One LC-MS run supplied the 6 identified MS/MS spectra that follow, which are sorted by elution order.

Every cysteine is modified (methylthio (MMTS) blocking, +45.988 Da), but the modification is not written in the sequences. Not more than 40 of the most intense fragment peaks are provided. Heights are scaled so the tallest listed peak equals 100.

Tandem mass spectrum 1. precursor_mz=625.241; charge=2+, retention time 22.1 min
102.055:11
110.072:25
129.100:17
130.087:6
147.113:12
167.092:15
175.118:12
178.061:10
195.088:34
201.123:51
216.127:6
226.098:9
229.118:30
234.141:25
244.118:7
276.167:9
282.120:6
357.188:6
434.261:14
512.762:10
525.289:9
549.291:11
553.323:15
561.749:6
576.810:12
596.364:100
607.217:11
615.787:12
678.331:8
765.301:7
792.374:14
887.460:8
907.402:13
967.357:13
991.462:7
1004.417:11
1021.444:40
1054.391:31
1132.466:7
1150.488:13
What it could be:
#1 GHSSDCNPETR at M+1, probability 99%
Modified residues: only the fixed ones; Elemental formula: C46H73N17O20S2
Fragment annotation:
m/z 102.06: Imm-E
m/z 110.07: Imm-H
m/z 167.09: a2
m/z 175.12: y1
m/z 195.09: b2
m/z 276.17: y2
m/z 282.12: b3
m/z 765.30: y6
m/z 967.36: y8
m/z 1054.39: y9

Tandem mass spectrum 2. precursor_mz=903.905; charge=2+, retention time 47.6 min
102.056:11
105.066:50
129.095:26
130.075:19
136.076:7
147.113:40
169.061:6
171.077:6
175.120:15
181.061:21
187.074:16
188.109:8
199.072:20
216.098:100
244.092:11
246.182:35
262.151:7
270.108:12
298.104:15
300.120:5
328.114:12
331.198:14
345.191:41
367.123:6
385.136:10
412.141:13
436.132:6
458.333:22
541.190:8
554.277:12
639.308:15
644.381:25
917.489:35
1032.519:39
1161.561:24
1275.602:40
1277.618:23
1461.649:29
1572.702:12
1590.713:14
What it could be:
#1 SQEGENEDGSEGELVVK at M+1, probability 99%
Modified residues: none; Elemental formula: C72H116N20O34
Fragment annotation:
m/z 102.06: Imm-E
m/z 147.11: y1
m/z 199.07: b2-NH3
m/z 216.10: b2
m/z 244.09: int(EN)
m/z 246.18: y2
m/z 328.11: b3-NH3
m/z 385.14: b4-NH3
m/z 458.33: y4
m/z 917.49: y9
m/z 1032.52: y10
m/z 1161.56: y11
m/z 1275.60: y12
m/z 1461.65: y14
m/z 1572.70: y15-H2O
m/z 1590.71: y15

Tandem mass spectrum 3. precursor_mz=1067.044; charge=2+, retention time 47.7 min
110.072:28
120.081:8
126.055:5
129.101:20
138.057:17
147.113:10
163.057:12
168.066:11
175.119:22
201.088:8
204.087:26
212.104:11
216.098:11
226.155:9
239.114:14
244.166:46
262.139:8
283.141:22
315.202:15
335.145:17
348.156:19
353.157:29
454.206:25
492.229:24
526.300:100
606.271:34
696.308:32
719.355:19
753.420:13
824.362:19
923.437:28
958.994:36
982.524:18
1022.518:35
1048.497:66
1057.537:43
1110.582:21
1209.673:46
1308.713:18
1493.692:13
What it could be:
#1 SQHTGNAQVVQTQNLPNAPK at M+1, probability 99%
Modified residues: none; Elemental formula: C89H146N30O31
Fragment annotation:
m/z 110.07: Imm-H
m/z 129.10: y1-H2O
m/z 147.11: y1
m/z 212.10: int(PN)
m/z 216.10: b2
m/z 226.16: y2-H2O
m/z 239.11: int(HT)
m/z 244.17: y2
m/z 283.14: int(PNA)
m/z 315.20: y3
m/z 335.15: b3-H2O
m/z 353.16: b3
m/z 454.21: b4
m/z 526.30: y5
m/z 696.31: b7
m/z 753.42: y7
m/z 824.36: b8
m/z 923.44: b9
m/z 958.99: y18++
m/z 982.52: y9
m/z 1022.52: b10
m/z 1057.54: precursor-H2O++
m/z 1110.58: y10
m/z 1209.67: y11
m/z 1308.71: y12
m/z 1493.69: b14

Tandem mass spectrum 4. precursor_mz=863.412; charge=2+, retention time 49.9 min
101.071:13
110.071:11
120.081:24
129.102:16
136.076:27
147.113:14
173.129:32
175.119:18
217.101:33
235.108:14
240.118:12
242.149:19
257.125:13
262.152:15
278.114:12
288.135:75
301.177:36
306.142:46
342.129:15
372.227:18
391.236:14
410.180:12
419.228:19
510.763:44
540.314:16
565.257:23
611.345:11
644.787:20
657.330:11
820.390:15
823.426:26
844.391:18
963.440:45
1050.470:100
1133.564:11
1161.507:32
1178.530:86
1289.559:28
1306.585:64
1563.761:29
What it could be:
#1 FSALQQSTPAESSESR at M+1, probability 99%
Modified residues: none; Elemental formula: C71H113N21O29
Fragment annotation:
m/z 101.07: Imm-Q
m/z 120.08: Imm-F
m/z 175.12: y1
m/z 217.10: b2-H2O
m/z 235.11: b2
m/z 242.15: int(LQ)
m/z 257.13: int(QQ)
m/z 262.15: y2
m/z 288.14: b3-H2O
m/z 306.14: b3
m/z 391.24: a4
m/z 419.23: b4
m/z 565.26: y5
m/z 644.79: y12-H2O++
m/z 657.33: b6-H2O
m/z 844.39: y8-H2O
m/z 963.44: y9
m/z 1050.47: y10
m/z 1161.51: y11-NH3
m/z 1178.53: y11
m/z 1289.56: y12-NH3
m/z 1306.59: y12

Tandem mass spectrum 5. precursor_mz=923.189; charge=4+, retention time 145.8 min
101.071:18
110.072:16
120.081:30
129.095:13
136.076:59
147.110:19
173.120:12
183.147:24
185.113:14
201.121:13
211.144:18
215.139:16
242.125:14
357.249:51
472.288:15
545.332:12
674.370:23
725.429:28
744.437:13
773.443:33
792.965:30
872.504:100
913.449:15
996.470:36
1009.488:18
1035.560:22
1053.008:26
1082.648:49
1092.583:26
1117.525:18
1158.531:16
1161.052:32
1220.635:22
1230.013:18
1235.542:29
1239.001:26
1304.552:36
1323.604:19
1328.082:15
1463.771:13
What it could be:
#1 ITTRPGVFYGQCSEICGANHSYMPIVVESTPLK, probability 99%
Modified residues: only the fixed ones; Elemental formula: C161H253N41O48S5; Cleavage: one end was not made by the enzyme
Fragment annotation:
m/z 101.07: Imm-Q
m/z 110.07: Imm-H
m/z 120.08: Imm-F
m/z 136.08: Imm-Y
m/z 147.11: y1
m/z 183.15: int(PI-CO)
m/z 211.14: int(PI)
m/z 215.14: b2
m/z 357.25: y3
m/z 472.29: b4
m/z 545.33: y5
m/z 674.37: y6
m/z 725.43: b7
m/z 773.44: y7
m/z 872.50: b8
m/z 913.45: y17-NH3++
m/z 996.47: y18++
m/z 1035.56: b9
m/z 1053.01: y19++
m/z 1082.65: y10
m/z 1092.58: b10
m/z 1117.53: y20++
m/z 1161.05: y21++
m/z 1220.64: b11
m/z 1230.01: b22-H2O++
m/z 1235.54: y22++
m/z 1304.55: b23++
m/z 1328.08: y24++
m/z 1463.77: y13

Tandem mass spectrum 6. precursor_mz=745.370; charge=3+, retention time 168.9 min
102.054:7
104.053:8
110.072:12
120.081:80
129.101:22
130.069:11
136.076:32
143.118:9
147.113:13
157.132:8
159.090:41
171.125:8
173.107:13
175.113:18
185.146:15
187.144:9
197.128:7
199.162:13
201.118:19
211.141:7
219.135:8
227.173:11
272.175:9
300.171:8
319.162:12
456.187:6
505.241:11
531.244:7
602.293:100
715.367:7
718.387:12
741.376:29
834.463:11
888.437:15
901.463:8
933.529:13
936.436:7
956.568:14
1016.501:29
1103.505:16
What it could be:
#1 KDEASPLFAGISDWIPWGDK at M+2, probability 99%
Modified residues: none; Elemental formula: C104H150N24O31
Fragment annotation:
m/z 102.05: Imm-E
m/z 120.08: Imm-F
m/z 129.10: y1-H2O
m/z 147.11: y1
m/z 159.09: Imm-W
m/z 272.18: int(WI-CO)
m/z 300.17: int(WI)
m/z 319.16: y3
m/z 456.19: int(PWGD)
m/z 505.24: y4
m/z 531.24: b5
m/z 602.29: y5
m/z 715.37: y6
m/z 741.38: b7
m/z 888.44: b8
m/z 901.46: y7
m/z 1016.50: b10
m/z 1103.51: y9

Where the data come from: The sample comes from Gallus gallus. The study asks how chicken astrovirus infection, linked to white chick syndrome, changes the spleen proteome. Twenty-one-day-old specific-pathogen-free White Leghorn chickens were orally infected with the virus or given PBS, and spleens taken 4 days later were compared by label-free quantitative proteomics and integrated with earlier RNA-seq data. Sample details: strain: specific-pathogen-free White Leghorn; material: spleen; time: 4 days post-infection. Proteins were proteolysed with trypsin. These spectra were measured on Q Exactive.